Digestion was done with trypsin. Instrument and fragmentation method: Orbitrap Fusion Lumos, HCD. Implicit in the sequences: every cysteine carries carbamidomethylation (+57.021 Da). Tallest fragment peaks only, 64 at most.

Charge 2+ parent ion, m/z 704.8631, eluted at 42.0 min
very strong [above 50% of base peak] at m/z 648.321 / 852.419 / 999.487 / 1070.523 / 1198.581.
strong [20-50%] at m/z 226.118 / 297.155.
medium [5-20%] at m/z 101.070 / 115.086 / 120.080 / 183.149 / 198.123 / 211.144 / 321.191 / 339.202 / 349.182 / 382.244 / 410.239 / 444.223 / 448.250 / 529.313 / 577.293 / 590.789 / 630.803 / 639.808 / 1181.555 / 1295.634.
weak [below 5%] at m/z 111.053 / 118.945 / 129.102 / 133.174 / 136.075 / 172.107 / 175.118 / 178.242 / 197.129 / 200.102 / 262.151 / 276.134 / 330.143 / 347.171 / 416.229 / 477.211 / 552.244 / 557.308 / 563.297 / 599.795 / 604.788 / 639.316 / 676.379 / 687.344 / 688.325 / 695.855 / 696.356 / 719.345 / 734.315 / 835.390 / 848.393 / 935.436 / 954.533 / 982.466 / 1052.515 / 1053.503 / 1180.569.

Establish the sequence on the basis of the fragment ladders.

From precursor m/z 704.8631 and charge 2+, the neutral mass comes to 1407.712 Da.

Series: y; read from: C-terminus; start: water plus a proton (19.018):
y1 175.118: +156.100 = R
y2 262.151: +87.033 = S
y3 349.182: +87.031 = S
y4 448.250: +99.068 = V
y5 577.293: +129.043 = E
y7 852.419: +275.126 = possibly F + Q, or K + M(+15.99) (order not shown)
y8 999.487: +147.068 = F
y9 1070.523: +71.036 = A
y10 1198.581: +128.058 = Q
y11 1295.634: +97.053 = P
From the final y ion to the full peptide (MH+): 113.08 = L/I

Reading the b ions from the N-terminus, with a proton (1.007) as the start:
b2 211.144: +210.137 = possibly L/I + P (order not shown)
b3 339.202: +128.058 = Q
b4 410.239: +71.037 = A
b5 557.308: +147.069 = F

Putting the steps together: LPQAF{275.126}EVSSR. This is not a full sequence. Mass does not tell L from I, so L stands for either.

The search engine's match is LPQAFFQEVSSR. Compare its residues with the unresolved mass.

FQ weighs 275.127, for the gap of 275.126.
The whole peptide comes to 1407.715 Da, against 1407.712 measured.

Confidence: firm
Ion assignments: {"immonium Q": 101.07, "immonium F": 120.08, "int. QA-28": 172.11, "y1": 175.12, "a2": 183.15, "int. PQ-28": 198.12, "int. QA": 200.10, "b2": 211.14, "int. PQ": 226.12, "y2": 262.15, "int. FQ": 276.13, "int. PQA": 297.16, "b3-18": 321.19, "b3": 339.20, "int. QAF": 347.17, "y3": 349.18, "a4": 382.24, "b4": 410.24, "int. PQAF": 444.22, "y4": 448.25, "a5": 529.31, "int. FFQE": 552.24, "b5": 557.31, "y5": 577.29, "y10-18(2+)": 590.79, "y10(2+)": 599.80, "y11-18(2+)": 639.32, "y11-17(2+)": 639.81, "y11(2+)": 648.32, "b6-17": 687.34, "y6-17": 688.33, "parent-18(2+)": 695.86, "parent-17(2+)": 696.36, "int. PQAFFQ": 719.35, "y7-17": 835.39, "y7": 852.42, "y8-17": 982.47, "y8": 999.49, "y9-18": 1052.52, "y9-17": 1053.50, "y9": 1070.52, "y10-18": 1180.57, "y10-17": 1181.56, "y10": 1198.58, "y11": 1295.63}